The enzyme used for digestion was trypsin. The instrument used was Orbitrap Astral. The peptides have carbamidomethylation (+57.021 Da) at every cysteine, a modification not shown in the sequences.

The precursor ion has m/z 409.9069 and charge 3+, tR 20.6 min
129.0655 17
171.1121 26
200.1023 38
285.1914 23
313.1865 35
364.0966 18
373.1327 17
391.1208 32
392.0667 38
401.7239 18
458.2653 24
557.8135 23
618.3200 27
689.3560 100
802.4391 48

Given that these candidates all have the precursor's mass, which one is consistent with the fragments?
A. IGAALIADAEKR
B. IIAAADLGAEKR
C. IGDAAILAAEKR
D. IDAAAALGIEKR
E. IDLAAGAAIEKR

The peptide is IGAALIADAEKR (A). Counting the matched b and y ions gives 8 for A, 1 for B, 2 for C, 1 for D and 1 for E.

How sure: 99%
Fragment matches:
| m/z | ion |
|---|---|
| 129.07 | int. GA |
| 171.11 | b(2) |
| 200.10 | int. GAA |
| 285.19 | a(4) |
| 313.19 | b(4) |
| 401.72 | y(7)²⁺ |
| 458.27 | y(8)²⁺ |
| 557.81 | y(11)²⁺ |
| 618.32 | y(5) |
| 689.36 | y(6) |
| 802.44 | y(7) |